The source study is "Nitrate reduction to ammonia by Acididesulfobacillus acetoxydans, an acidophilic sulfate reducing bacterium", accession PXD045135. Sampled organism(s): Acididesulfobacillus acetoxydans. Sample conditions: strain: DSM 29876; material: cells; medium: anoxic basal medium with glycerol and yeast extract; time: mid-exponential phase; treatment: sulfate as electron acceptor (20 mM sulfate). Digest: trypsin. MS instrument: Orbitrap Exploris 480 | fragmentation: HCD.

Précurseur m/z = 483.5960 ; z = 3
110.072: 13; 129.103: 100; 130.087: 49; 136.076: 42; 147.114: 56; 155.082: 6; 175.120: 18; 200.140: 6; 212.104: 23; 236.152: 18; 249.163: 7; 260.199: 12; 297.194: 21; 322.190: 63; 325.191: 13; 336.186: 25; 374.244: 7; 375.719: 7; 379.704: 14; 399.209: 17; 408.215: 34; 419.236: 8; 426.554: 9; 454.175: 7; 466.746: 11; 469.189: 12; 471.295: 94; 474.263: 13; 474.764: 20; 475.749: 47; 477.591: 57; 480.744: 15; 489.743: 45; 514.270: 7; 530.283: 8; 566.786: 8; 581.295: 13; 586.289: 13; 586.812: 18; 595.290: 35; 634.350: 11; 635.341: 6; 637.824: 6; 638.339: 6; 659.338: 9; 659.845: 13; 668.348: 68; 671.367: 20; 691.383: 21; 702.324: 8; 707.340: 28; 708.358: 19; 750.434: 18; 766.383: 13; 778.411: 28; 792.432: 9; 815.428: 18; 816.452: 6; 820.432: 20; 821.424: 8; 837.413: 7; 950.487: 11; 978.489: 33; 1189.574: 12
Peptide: IYRTHSGYPGGLK 99%
Mods: none
Chemical formula: C66H101N19O18
Calculated monoisotopic mass: 1447.7572 Da
Explained intensity: 69%
Bond coverage: 10 of 12
Protein match: Large ribosomal subunit protein uL13 (rplM, A0A8S0XVB5)
Species: Acididesulfobacillus acetoxydans
Measured neutral mass: 1447.766 Da
Order taken from the database: R3-H5
Peaks accounted for: 110.072 = immonium H, 129.103 = y1-H2O, 130.087 = y1-NH3, 136.076 = immonium Y, 147.114 = y1, 155.082 = int PG, 212.104 = int PGG, 236.152 = y5++, 249.163 = a2, 260.199 = y2, 325.191 = int PGGL, 336.186 = b5++, 374.244 = y4, 379.704 = b6++, 399.209 = b7-H2O++, 408.215 = b7++, 471.295 = y5, 477.591 = prec-H2O+++, 480.744 = b8-H2O++, 489.743 = b8++, 566.786 = b10++, 586.289 = b11-H2O++, 586.812 = y11++, 595.290 = b11++, 634.350 = y6, 659.338 = y12-H2O++, 659.845 = y12-NH3++, 668.348 = y12++, 671.367 = b5, 691.383 = y7, 778.411 = y8, 815.428 = b7, 950.487 = a8, 978.489 = b8, 1189.574 = b11